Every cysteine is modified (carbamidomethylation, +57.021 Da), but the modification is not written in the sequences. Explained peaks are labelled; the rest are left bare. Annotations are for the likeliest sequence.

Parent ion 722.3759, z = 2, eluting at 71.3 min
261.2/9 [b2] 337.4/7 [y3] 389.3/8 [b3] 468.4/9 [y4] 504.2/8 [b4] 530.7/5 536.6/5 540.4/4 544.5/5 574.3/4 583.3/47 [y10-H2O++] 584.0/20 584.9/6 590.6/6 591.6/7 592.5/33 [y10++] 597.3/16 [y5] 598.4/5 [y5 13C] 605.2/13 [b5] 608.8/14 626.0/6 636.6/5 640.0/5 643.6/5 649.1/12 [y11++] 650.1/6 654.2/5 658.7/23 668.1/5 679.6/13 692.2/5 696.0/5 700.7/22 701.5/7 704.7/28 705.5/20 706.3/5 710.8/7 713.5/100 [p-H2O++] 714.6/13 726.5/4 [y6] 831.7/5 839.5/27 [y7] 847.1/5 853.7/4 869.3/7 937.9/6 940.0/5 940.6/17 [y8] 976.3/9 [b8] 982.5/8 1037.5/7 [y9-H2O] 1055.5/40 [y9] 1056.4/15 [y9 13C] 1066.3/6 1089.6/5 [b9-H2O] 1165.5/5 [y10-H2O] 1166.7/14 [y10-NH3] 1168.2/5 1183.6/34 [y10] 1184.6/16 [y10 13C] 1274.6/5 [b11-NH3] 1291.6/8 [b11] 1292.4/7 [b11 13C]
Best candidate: FLQDTIEEMALK[Label:13C(6)], secure, 99%
Mods: a heavy SILAC label on K12; Chemical formula: C58[13C]6H104N14O21S; Precursor mass error: -3.5 ppm; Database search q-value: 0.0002; Organism: Mus musculus; Neutral mass: 1442.737 Da; Stretches of unproven order: A10-L11

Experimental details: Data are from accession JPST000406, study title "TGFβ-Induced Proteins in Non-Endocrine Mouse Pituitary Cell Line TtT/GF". The biological material was derived from Mus musculus. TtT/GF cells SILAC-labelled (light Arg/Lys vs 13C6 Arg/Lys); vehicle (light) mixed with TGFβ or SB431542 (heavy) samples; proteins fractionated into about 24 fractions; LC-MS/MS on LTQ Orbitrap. Sample conditions: strain: TtT/GF; material: cultured cells; silac mix: vehicle (light) and TGFβ (heavy); fraction: fraction 2. The peptides result from digestion with trypsin. Instrument of acquisition: LTQ Orbitrap. Fragment m/z values are accurate only to about 0.5.